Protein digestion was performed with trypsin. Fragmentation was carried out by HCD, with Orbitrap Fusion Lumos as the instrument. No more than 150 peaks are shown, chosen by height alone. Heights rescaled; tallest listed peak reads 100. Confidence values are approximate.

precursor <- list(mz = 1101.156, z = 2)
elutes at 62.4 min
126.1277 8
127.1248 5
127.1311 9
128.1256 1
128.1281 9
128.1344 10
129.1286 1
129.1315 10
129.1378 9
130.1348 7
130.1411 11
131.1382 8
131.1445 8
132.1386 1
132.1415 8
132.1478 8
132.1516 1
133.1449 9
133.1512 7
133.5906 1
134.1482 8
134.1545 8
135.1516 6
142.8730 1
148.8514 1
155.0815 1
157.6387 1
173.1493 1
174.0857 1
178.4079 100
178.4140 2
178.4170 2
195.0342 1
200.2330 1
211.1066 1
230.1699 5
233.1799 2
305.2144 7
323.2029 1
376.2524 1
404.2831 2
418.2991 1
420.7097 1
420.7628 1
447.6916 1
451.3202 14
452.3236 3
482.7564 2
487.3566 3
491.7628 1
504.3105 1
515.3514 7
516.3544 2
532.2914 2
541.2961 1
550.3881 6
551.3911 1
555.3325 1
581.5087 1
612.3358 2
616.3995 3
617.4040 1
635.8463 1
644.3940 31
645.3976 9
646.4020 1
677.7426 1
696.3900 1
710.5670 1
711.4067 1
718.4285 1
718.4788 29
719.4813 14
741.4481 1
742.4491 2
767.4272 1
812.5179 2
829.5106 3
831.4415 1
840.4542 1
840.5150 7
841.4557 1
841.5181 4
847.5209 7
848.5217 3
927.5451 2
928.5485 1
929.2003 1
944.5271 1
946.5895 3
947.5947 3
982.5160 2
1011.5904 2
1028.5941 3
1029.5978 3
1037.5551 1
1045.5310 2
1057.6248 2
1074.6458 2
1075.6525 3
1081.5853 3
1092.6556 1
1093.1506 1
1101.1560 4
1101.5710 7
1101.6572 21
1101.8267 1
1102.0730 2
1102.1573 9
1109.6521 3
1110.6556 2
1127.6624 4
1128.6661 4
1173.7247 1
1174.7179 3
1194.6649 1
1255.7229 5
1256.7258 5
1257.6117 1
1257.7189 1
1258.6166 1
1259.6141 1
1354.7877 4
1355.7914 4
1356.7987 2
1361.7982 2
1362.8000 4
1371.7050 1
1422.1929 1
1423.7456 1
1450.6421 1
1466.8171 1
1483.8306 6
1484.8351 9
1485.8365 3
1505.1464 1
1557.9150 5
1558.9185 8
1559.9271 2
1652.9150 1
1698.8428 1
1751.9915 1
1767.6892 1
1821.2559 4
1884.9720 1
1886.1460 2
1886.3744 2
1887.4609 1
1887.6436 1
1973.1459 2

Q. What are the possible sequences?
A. (+304.21)-PLEPVSTVQVEPAVK(+304.21) [high]

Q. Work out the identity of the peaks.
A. tag reporter = 126.13, tag reporter = 127.12, tag reporter = 127.13, tag reporter = 128.13, tag reporter = 128.13, tag reporter = 128.13, tag reporter = 129.13, tag reporter = 129.13, tag reporter = 129.14, tag reporter = 130.13, tag reporter = 130.14, tag reporter = 131.14, tag reporter = 131.14, tag reporter = 132.14, tag reporter = 132.14, tag reporter = 132.15, tag reporter = 132.15, tag reporter = 133.14, tag reporter = 133.15, tag reporter = 134.15, tag reporter = 134.15, tag reporter = 135.15, whole tag = 305.21, y1 = 451.32, y1 13C = 452.32, a2 = 487.36, b2 = 515.35, b2 13C = 516.35, y2 = 550.39, y2 13C = 551.39, internal PVSTVQ = 612.34, a3 = 616.40, a3 13C = 617.40, b3 = 644.39, b3 13C = 645.40, b3 13C2 = 646.40, y4 = 718.48, y4 13C = 719.48, b4 = 741.45, a5 = 812.52, y5-H2O = 829.51, b5 = 840.52, b5 13C = 841.52, y5 = 847.52, y5 13C = 848.52, b6 = 927.55, b6 13C = 928.55, y6 = 946.59, y6 13C = 947.59, b7 = 1028.59, b7 13C = 1029.60, y7-NH3 = 1057.62, y7 = 1074.65, y7 13C = 1075.65, precursor++ = 1101.16, b8-H2O = 1109.65, b8-H2O 13C = 1110.66, b8 = 1127.66, b8 13C = 1128.67, y8 = 1173.72, b9 = 1255.72, b9 13C = 1256.73, b9 13C2 = 1257.72, b10 = 1354.79, b10 13C = 1355.79, b10 13C2 = 1356.80, y10 = 1361.80, y10 13C = 1362.80, b11-NH3 = 1466.82, b11 = 1483.83, b11 13C = 1484.84, b11 13C2 = 1485.84, y12 = 1557.92, y12 13C = 1558.92, y12 13C2 = 1559.93

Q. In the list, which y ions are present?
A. y1, y2, y4, y5, y6, y7, y8, y10 and y12.